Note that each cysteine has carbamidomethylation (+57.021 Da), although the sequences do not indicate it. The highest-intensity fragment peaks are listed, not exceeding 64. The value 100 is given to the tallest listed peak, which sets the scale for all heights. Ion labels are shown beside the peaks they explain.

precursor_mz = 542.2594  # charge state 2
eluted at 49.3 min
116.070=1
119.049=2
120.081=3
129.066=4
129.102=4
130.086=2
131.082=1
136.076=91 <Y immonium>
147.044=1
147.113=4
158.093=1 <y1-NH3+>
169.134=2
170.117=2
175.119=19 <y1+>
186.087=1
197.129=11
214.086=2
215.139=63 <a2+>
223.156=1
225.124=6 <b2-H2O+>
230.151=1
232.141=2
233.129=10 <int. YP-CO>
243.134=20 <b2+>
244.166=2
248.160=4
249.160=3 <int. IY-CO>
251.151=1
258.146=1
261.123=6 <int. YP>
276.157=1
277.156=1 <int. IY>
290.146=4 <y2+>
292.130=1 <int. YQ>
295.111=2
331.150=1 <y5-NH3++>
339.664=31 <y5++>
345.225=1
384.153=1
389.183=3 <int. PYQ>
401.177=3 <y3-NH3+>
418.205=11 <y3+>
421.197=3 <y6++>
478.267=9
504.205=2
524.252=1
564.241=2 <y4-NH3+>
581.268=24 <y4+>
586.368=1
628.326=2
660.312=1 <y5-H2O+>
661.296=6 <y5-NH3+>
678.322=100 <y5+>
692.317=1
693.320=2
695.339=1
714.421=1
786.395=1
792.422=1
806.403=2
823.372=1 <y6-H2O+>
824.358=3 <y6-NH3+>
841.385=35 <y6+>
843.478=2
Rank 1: EIYPYQDR, probability 0.99
Modifications: none
Intensity explained: 84%
Cleavages seen: 6 of 7
Source protein: Phenoloxidase-activating factor 2 (SPH1, Q8I9N4)
Residues: 230-237
Measured neutral mass: 1082.504 Da

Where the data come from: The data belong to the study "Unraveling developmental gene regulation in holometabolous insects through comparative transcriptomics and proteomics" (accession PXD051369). The sample was obtained from Bombyx mori. The sample: material: whole animal; time: egg, freshly laid (white); stage: egg. The digesting enzyme was trypsin. Measured on Orbitrap Exploris 480 (HCD).